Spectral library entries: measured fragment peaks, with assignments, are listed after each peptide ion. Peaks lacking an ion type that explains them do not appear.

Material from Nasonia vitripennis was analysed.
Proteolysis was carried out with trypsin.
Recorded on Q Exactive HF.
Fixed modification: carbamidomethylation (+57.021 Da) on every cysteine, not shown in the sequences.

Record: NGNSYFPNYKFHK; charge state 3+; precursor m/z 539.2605
[120.081,54] [imm(F)]
[129.102,67] [y1-18]
[130.086,23] [y1-17]
[136.075,64] [imm(Y)]
[144.076,22] [a2]
[147.113,33] [y1]
[155.045,13] [b2-17]
[172.071,32] [b2]
[212.104,17] [PN internal]
[223.107,28] [SY-28 internal]
[251.102,23] [SY internal]
[266.160,16] [y2-18]
[269.087,21] [b3-17]
[284.172,15] [y2]
[286.114,9] [b3]
[365.144,10] [NSY internal]
[431.239,12] [y3]
[467.250,72] [y7^2]
[503.259,11] [PNYK internal]
[559.330,12] [y4]
[622.320,11] [y9^2]
[650.331,14] [PNYKF internal]
[665.833,9] [y10^2]
[722.397,15] [y5]
[787.390,16] [PNYKFH internal]
[836.441,16] [y6]
[933.493,100] [y7]
[1080.571,19] [y8]
Match confidence: secure

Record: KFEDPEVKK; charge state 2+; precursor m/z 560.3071
[84.081,49] [imm(K-17)]
[101.108,6] [a1]
[102.055,3] [imm(E)]
[129.102,100] [y1-18]
[130.086,18] [y1-17]
[147.113,39] [y1]
[259.146,4] [b2-17]
[275.207,10] [y2]
[276.172,4] [b2]
[326.170,6] [PEV internal]
[374.274,7] [y3]
[405.214,2] [b3]
[454.269,4] [PEVK internal]
[496.263,2] [y8^2]
[503.215,3] [b4-17]
[520.240,17] [b4]
[551.301,2] [precursor-18^2]
[551.795,13] [precursor-17^2]
[600.268,2] [b5-17]
[600.371,33] [y5]
[715.401,4] [y6]
[746.335,6] [b6]
[826.431,2] [y7-18]
[844.440,12] [y7]
[845.403,12] [b7]
[973.499,5] [b8]
[991.507,19] [y8]
Match confidence: secure

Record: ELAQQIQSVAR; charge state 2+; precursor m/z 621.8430
[86.097,63] [imm(L/I)]
[101.071,22] [imm(Q)]
[102.055,7] [a1]
[175.118,28] [y1]
[200.102,47] [AQ internal]
[215.138,87] [a2]
[225.122,16] [b2-18]
[243.133,43] [b2]
[246.155,31] [y2]
[257.124,12] [QQ internal]
[296.160,23] [b3-18]
[313.186,18] [LAQ internal]
[314.170,8] [b3]
[328.160,16] [AQQ internal]
[345.222,10] [y3]
[392.224,7] [y7-18^2]
[424.216,17] [b4-18]
[432.255,56] [y4]
[441.244,10] [LAQQ internal]
[456.255,25] [y8-18^2]
[543.291,11] [y5-17]
[552.275,18] [b5-18]
[560.314,87] [y5]
[570.289,8] [b5]
[673.397,83] [y6]
[783.441,8] [y7-18]
[784.433,14] [y7-17]
[801.456,100] [y7]
[912.489,18] [y8-17]
[929.516,40] [y8]
[983.519,7] [y9-17]
[1000.552,59] [y9]
Match confidence: secure

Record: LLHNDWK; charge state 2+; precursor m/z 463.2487
[84.081,43] [imm(K-17)]
[86.097,100] [imm(L/I)]
[110.072,30] [imm(H)]
[129.102,69] [y1-18]
[130.086,15] [y1-17]
[147.113,26] [y1]
[159.092,9] [imm(W)]
[199.180,42] [a2]
[227.175,13] [b2]
[316.165,8] [y2-17]
[333.192,44] [y2]
[350.163,36] [y5^2]
[364.235,11] [b3]
[367.135,33] [HND internal]
[406.706,12] [y6^2]
[480.216,8] [LHND internal]
[562.258,12] [y4]
[593.303,17] [b5]
[699.318,18] [y5]
Match confidence: secure